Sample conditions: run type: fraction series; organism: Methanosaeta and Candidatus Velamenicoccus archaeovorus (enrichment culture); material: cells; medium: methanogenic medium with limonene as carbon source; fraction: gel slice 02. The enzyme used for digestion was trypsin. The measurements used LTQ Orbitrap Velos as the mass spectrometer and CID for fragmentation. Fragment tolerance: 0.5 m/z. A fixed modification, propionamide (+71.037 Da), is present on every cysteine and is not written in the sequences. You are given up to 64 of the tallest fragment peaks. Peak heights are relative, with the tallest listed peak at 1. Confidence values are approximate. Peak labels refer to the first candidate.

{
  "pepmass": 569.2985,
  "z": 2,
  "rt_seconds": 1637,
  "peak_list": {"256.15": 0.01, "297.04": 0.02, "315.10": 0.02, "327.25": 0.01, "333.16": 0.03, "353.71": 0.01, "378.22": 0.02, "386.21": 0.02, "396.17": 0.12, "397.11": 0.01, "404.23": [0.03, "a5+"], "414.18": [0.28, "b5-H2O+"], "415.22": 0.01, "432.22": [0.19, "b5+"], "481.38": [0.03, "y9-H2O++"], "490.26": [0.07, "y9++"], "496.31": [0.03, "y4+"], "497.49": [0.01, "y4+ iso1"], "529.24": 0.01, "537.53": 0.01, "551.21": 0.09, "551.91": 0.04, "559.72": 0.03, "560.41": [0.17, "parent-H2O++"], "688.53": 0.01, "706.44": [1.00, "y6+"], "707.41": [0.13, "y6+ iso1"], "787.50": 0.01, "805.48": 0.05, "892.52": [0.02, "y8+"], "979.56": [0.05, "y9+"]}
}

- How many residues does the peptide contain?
  It has 11 residues.

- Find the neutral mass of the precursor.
  With 1.00728 as the proton mass, (m/z − 1.00728) × 2 = 1136.582 Da.

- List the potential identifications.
  SASSVPIYGTR, probability 0.99

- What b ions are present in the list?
  b5.

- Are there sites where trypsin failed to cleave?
  Zero.

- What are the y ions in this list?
  y4, y6, y8 and y9.